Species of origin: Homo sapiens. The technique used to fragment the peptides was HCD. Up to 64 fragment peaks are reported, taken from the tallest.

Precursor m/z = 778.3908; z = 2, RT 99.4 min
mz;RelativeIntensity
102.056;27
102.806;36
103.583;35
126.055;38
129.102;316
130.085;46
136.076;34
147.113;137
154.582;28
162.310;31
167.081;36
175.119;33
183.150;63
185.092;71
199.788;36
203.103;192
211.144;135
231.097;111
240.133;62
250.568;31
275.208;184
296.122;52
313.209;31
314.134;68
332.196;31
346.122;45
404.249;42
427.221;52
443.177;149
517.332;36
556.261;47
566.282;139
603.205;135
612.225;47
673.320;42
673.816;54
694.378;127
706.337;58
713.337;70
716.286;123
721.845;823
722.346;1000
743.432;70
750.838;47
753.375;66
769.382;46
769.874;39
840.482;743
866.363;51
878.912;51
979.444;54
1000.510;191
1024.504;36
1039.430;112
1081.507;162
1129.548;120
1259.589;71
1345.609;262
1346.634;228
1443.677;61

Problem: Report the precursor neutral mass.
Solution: Mass (neutral) 1554.767 Da, computed as (m/z − 1.00728) × 2.

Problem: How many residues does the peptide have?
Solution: 13 residues in total.

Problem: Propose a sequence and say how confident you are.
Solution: IPSEEC[Carbamidomethyl]PPELEKK, 99%

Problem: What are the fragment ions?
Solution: imm E 102.056, y1-H2O 129.102, y1-NH3 130.085, y1 147.113, internal PS-H2O 167.081, a2 183.150, internal PS 185.092, b2 211.144, y2 275.208, internal PSE-H2O 296.122, internal PSE 314.134, internal SEE 346.122, y3 404.249, b4 427.221, internal PSEE 443.177, y4 517.332, b5 556.261, internal PPELE 566.282, internal PSEEC[Carbamidomethyl] 603.205, y11(2+) 673.320, y11(2+)+i 673.816, internal PPELEK 694.378, y12-NH3(2+) 713.337, b6 716.286, y12(2+) 721.845, y12(2+)+i 722.346, y6 743.432, precursor-H2O(2+) 769.382, precursor-NH3(2+) 769.874, y7 840.482, y8 1000.510, b9 1039.430, y9 1129.548, y11 1345.609

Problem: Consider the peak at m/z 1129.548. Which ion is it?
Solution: The peak at m/z 1129.548 belongs to y9, i.e. the last 9 residues (ECPPELEKK), charge 1+.

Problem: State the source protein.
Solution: IgGFc-binding protein (FCGBP, Q9Y6R7), residues 2643 to 2655.

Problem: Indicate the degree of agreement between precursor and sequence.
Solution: The theoretical m/z is 778.3873, which gives an error of +4.6 ppm.

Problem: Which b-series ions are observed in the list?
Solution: b2, b4, b5, b6 and b9.